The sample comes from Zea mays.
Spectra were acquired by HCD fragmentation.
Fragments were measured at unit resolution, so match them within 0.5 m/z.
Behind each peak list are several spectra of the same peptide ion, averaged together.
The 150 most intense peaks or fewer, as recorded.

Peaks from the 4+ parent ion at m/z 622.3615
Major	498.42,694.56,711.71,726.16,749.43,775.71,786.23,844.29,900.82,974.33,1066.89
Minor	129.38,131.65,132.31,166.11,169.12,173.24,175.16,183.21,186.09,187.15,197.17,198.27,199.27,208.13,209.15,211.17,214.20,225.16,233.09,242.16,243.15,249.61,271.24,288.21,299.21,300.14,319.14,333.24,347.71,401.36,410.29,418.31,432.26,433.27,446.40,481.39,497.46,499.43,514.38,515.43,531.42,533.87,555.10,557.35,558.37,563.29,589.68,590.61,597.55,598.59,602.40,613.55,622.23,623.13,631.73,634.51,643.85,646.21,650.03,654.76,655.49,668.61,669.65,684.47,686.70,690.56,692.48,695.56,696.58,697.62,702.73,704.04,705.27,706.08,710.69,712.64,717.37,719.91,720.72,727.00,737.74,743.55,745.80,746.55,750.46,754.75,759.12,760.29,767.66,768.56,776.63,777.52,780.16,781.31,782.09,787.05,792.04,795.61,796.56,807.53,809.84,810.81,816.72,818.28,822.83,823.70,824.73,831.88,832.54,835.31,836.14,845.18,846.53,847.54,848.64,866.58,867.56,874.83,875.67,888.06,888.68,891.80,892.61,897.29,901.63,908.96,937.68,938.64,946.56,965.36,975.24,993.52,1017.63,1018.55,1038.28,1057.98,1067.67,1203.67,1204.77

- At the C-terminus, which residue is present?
  The residue is arginine (R).

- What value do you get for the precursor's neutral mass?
  A neutral mass of 2485.417 Da follows from (m/z − 1.00728) × 4.

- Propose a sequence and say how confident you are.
  1. IQLGQFIHVDRLEAATPVPILR: 99%

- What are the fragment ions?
  175.16 = y(1), 288.21 = y(2), 401.36 = y(3), 498.42 = y(4), 597.55 = y(5), 299.21 = y(5)²⁺, 694.56 = y(6), 795.61 = y(7), 866.58 = y(8), 937.68 = y(9), 668.61 = y(12)²⁺, 446.40 = y(12)³⁺, 726.16 = y(13)²⁺, 844.29 = y(15)²⁺, 900.82 = y(16)²⁺, 974.33 = y(17)²⁺, 1066.89 = y(19)²⁺, 749.43 = y(20)³⁺, 242.16 = b(2), 654.76 = b(11)²⁺, 846.53 = b(15)²⁺, 481.39 = y(4)-NH3, 225.16 = b(2)-NH3, 214.20 = a(2), 775.71 = y(14)²⁺ or b(13)²⁺, 499.43 = y(4)+i, 695.56 = y(6)+i, 796.56 = y(7)+i, 867.56 = y(8)+i, 938.64 = y(9)+i

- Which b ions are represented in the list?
  b2, b11 and b15.

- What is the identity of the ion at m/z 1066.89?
  It is y(19)²⁺ at m/z 1066.89: the last 19 residues (GQFIHVDRLEAATPVPILR), charge 2+.

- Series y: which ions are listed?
  y1, y2, y3, y4, y5, y6, y7, y8, y9, y12, y13, y15, y16, y17, y19 and y20.